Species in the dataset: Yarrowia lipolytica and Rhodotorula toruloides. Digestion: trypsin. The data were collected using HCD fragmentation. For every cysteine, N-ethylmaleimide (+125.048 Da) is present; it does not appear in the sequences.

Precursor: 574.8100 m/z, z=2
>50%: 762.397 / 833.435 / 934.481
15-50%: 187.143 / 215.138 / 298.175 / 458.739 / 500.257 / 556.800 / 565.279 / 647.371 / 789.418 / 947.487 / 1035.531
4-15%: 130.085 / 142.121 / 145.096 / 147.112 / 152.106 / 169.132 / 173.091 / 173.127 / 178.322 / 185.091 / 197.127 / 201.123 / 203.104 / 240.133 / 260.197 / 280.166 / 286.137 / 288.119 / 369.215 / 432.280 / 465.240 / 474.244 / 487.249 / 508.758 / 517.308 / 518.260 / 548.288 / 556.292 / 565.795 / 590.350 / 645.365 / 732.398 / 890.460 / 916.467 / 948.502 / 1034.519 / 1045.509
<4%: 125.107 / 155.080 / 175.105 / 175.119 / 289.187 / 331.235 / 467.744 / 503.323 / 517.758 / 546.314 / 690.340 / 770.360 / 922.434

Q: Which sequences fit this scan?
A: LTTADGSATAIK
ID confidence: confident

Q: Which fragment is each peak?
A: 130.085 = y1-17; 145.096 = internal-TA-28; 147.112 = y1; 155.080 = internal-TA-18; 173.091 = internal-TA; 185.091 = internal-TT-18; 187.143 = a2; 197.127 = b2-18; 203.104 = internal-TT; 215.138 = b2; 260.197 = y2; 288.119 = internal-TAD; 298.175 = b3-18; 331.235 = y3; 369.215 = b4-18; 432.280 = y4; 458.739 = y10-18^2+; 467.744 = y10^2+; 503.323 = y5; 590.350 = y6; 647.371 = y7; 762.397 = y8; 833.435 = y9; 916.467 = y10-18; 934.481 = y10; 1035.531 = y11
Another precursor seems to contribute: LSGTGSQGATIR (2+), giving 175.119 = y1; 201.123 = b2; 517.308 = y5; 645.365 = y6; 732.398 = y7; 789.418 = y8; 947.487 = y10; 1034.519 = y11